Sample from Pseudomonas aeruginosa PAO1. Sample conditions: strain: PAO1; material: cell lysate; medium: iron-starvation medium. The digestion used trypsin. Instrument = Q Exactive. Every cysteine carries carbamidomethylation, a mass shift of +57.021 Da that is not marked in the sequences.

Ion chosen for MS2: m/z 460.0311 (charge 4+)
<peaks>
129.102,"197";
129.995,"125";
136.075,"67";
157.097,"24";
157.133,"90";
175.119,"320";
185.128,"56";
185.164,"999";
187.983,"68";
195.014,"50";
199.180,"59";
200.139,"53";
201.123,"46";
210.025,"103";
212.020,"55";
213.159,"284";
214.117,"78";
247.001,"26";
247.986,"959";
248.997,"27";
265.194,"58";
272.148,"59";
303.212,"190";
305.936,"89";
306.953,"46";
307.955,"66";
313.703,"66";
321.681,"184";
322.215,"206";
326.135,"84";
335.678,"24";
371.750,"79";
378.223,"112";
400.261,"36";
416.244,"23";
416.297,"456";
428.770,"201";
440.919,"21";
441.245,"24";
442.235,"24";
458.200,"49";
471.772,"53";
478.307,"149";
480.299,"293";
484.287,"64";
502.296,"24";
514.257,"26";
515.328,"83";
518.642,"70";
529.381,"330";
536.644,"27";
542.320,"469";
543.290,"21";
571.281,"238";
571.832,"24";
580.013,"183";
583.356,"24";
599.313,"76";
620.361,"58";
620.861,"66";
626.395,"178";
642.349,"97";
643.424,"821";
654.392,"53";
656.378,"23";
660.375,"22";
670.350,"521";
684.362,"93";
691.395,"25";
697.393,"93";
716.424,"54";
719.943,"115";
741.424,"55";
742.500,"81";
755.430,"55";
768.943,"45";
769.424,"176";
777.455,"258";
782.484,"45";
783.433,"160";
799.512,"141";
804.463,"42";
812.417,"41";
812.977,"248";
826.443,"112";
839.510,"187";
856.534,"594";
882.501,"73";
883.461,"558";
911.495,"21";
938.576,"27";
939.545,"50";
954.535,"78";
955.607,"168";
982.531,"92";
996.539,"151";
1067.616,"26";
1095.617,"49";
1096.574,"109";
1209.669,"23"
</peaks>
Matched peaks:
175.119 y1 +R
303.212 y2 +K
416.297 y3 +I
529.381 y4 +L
265.194 y4 2+
643.424 y5 +N
322.215 y5 2+
371.750 y6 2+ +V
799.512 y7 +G
400.261 y7 2+
856.534 y8 +G
428.770 y8 2+
955.607 y9 +V
478.307 y9 2+
719.943 y13 2+
480.299 y13 3+
777.455 y14 2+ +D
518.642 y14 3+
812.977 y15 2+ +A
542.320 y15 3+
580.013 y16 3+ +L
213.159 b2 +VL
670.350 b6
335.678 b6 2+
783.433 b7 +L
882.501 b8 +V
1095.617 b11 +VGG
200.139 y3-NH3 2+
626.395 y5-NH3
313.703 y5-NH3 2+
782.484 y7-NH3
839.510 y8-NH3
938.576 y9-NH3
768.943 y14-NH3 2+
804.463 y15-NH3 2+
185.164 a2
1067.616 a11
129.102 internal VG-CO
157.097 internal VG
157.133 internal LA-CO
185.128 internal LA
214.117 internal VN
458.200 internal ADDR
484.287 internal DRLV
Peptide call: VLADDRLVVGGVNLIKR (confidence 99%)
Elemental formula: C81H145N25O23 | Monoisotopic mass: 1836.0945 Da | Mass error: +0.4 ppm | Matched intensity: 63% | Bond coverage: 15 of 16 | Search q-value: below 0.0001 | Protein match: Large ribosomal subunit protein uL24 (rplX, Q9HWE6) | Location: 27-43 | Species: Pseudomonas aeruginosa | Measured neutral mass: 1836.095 Da | Order not shown by the fragments: D5-R6